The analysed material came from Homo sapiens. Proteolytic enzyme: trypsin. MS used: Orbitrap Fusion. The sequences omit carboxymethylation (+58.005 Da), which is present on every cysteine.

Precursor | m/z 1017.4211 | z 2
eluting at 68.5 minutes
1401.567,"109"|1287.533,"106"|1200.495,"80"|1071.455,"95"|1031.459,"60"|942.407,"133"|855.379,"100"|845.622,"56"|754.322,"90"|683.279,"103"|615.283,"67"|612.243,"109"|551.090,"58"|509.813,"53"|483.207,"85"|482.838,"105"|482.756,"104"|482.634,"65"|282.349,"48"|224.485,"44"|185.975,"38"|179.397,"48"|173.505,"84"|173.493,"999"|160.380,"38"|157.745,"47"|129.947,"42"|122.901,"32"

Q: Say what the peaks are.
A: {"y3": 483.207, "y4": 612.243, "b8-H2O": 615.283, "y5": 683.279, "y6": 754.322, "y7": 855.379, "y8": 942.407, "y9": 1071.455, "y10": 1200.495, "y11": 1287.533, "y12": 1401.567}

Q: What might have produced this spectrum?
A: ATGTSSGANSEESTAAEFCR, 99%